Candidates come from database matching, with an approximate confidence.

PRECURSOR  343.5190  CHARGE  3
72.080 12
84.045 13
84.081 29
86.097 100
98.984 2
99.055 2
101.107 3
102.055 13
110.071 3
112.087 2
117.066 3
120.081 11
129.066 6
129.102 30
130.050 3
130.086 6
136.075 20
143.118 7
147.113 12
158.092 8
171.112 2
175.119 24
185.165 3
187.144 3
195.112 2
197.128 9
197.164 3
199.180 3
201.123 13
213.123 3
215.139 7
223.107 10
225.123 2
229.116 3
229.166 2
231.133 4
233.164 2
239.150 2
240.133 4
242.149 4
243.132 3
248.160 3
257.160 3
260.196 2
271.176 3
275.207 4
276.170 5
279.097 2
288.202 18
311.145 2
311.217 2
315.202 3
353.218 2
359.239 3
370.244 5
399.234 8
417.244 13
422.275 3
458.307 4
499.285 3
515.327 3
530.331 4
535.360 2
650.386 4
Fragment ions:
86.097 L/I immonium
129.102 y1-H2O
84.081 K-NH3 immonium
136.075 Y immonium
147.113 y1
120.081 F immonium
129.066 b2
130.086 y1-NH3
650.386 y5
275.207 y2
422.275 y3
101.107 K immonium
535.360 y4
Top candidate: AGSYDIFKK
Conf.: very strong
Other contenders: none close
Formula: C48H73N11O14
Intensity explained: 46%
Cleavages seen: 6 of 8
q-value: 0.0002
Observed mass: 1027.535 Da
Residues the ladder does not order: A1-G2, S3-Y4
Probable co-eluting peptide: KQLEIEIR/3 at m/z 343.54, with y1 175.119, b2 257.160, y2 288.202, b3 370.244, y3 417.244, b4 499.285, y4 530.331

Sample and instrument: Origin (species): Schistosoma mansoni. Sample conditions: material: male head; time: adult, 45 days after mouse infection; sex: male. The digesting enzyme was trypsin.